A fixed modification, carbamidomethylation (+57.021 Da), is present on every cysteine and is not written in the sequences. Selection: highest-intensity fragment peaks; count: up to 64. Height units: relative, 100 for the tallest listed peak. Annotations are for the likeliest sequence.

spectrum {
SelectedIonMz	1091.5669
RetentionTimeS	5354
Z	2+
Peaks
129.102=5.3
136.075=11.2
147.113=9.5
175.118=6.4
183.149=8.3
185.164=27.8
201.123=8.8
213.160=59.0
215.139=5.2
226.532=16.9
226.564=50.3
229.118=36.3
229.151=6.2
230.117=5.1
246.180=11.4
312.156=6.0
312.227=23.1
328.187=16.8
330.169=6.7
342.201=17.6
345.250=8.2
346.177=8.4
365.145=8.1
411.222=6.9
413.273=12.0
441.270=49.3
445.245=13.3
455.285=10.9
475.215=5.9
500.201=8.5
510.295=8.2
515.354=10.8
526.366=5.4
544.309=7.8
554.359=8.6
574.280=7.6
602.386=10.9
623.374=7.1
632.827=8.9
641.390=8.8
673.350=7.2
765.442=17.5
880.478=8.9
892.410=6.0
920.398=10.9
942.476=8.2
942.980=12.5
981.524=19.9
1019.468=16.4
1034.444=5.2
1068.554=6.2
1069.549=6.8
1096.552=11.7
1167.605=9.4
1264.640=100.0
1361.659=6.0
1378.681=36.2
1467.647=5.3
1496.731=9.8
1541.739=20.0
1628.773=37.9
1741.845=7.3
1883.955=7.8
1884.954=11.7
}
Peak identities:
- 147.113: y1
- 246.180: y2
- 345.250: y3
- 515.354: y5
- 602.386: y6
- 765.442: y7
- 880.478: y8
- 981.524: y9
- 1096.552: y10
- 1167.605: y11
- 1264.640: y12
- 632.827: y12 2+
- 1378.681: y13
- 1541.739: y14
- 1628.773: y15
- 1741.845: y16
- 213.160: b2
- 312.227: b3
- 441.270: b4
- 554.359: b5
- 641.390: b6
- 129.102: y1-H2O
- 229.151: y2-NH3
- 1361.659: y13-NH3
- 623.374: b6-H2O
- 1069.549: b10-NH3
- 185.164: a2
- 413.273: a4
- 201.123: internal-IS
- 229.118: internal-VE
- 328.187: internal-VVE
- 342.201: internal-VEI
- 365.145: internal-SYN
- 500.201: internal-PADTD
- 136.075: Imm-Y
Proposed sequence: LVVEISYNPADTDYSGLVVK (99%)
Modified residues: none
Chemical formula: C99H156N22O33
Theoretical neutral mass: 2181.1205 Da
Error: -0.6 ppm
From protein: Amino acid/amide ABC transporter substrate-binding protein, HAAT family (Ferpe_0633, H9UB69)
Residues: 195-214
Taxon: Fervidobacterium pennivorans
Neutral mass: 2181.119 Da

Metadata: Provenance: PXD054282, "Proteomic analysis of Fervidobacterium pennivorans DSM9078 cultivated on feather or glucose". Organism(s): Fervidobacterium pennivorans DSM 9078. Proteins were extracted by bead-beating, briefly run into SDS-PAGE as a single band, alkylated and digested with trypsin. Peptides were analysed on an Orbitrap Exploris 480 in data-dependent mode and quantified by spectral counting. Conditions of this sample: strain: DSM 9078; genome: CP003260. The digest was prepared with trypsin. MS/MS acquired on Orbitrap Exploris 480.